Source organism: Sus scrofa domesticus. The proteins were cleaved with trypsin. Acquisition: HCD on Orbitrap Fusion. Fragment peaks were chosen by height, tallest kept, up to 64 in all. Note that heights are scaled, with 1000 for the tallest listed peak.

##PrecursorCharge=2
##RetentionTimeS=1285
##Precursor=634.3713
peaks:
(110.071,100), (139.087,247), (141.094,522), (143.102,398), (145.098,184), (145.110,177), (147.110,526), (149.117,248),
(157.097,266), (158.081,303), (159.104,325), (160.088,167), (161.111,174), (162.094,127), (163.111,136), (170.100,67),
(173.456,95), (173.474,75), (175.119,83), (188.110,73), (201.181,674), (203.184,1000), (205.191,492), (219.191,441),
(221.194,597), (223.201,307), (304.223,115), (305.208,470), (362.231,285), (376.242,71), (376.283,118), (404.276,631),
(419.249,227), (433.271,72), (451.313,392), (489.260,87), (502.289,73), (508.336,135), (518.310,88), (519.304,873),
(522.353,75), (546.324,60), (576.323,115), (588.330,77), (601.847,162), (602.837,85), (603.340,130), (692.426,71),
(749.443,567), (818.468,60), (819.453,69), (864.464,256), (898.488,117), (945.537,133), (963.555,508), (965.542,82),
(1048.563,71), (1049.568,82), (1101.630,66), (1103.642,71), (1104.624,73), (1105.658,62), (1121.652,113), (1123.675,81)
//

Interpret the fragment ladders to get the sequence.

The precursor at m/z 634.3713 with charge 2+ has a neutral mass of 1266.728 Da.

In the y series, reading runs from the C-terminus and begins at water plus a proton (19.018):
y1 451.313: +432.295 = K(+304.21)
y2 508.336: +57.023 = G
y4 692.426: +184.090 = a gap that fits P + S (order open)
y5 749.443: +57.017 = G
y6 864.464: +115.021 = D
The gap from the last y ion to the whole peptide (MH+) is 403.27, which corresponds to V with the terminal +304.21

b ladder from the N-terminus, baseline proton = 1.007:
b1 404.276: +403.269 = V with the terminal +304.21
b2 519.304: +115.028 = D
b3 576.323: +57.019 = G

The steps fix (+304.21)-VDG(184.090 Da)GK(+304.21), where a mass stands for residues that they leave open.

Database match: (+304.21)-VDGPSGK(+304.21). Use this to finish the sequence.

184.090 Da is PS, whose residues add up to 184.085.
Calculated mass 1266.739 Da; observed 1266.728 Da.

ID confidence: confident
Fragment assignments:
305.21 intact tag
376.28 a1
404.28 b1
451.31 y1
508.34 y2
519.30 b2
576.32 b3
692.43 y4
749.44 y5
864.46 y6